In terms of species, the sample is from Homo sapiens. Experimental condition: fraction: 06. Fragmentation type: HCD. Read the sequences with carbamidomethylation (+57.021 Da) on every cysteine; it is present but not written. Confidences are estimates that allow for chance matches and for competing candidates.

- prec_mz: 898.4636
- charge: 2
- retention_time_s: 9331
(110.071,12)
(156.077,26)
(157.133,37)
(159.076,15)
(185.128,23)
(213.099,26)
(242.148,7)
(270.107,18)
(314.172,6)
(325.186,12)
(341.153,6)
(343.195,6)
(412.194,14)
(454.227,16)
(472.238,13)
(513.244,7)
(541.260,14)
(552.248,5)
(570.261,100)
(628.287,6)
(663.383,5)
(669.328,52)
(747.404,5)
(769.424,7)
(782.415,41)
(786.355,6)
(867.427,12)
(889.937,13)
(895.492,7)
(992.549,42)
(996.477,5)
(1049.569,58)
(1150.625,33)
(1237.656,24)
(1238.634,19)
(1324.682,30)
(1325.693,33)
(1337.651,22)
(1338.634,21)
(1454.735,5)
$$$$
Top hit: ALGTESSTGPILVGTAQGH
Assignment confidence: very strong, 99%
Not ruled out: nothing close
Mass error: +0.8 ppm; Intensity explained: 85%; Backbone bonds with an ion: 17 of 18; Protein: Vacuolar protein sorting-associated protein 18 homolog (VPS18, Q9P253); Measured neutral mass: 1794.913 Da; Order taken from the database: A1-L2
Ions assigned: 570.26 y(6) | 1049.57 y(11) | 669.33 y(7) | 992.55 y(10) | 782.42 y(8) | 157.13 a(2) | 1150.63 y(12) | 1325.69 y(14) isotope | 1324.68 y(14) | 156.08 y(1) | 213.10 y(2) | 1237.66 y(13) | 185.13 b(2) | 454.23 b(5)-H2O | 159.08 int. GT | 412.19 y(4) | 541.26 b(6)-H2O | 472.24 b(5) | 889.94 precursor-NH3++ | 110.07 immonium H | 325.19 b(4)-H2O | 513.24 y(5) | 895.49 y(9) | 242.15 b(3) | 341.15 y(3) | 343.20 b(4) | 628.29 b(7)-H2O | 786.36 b(9)-H2O | 552.25 y(6)-H2O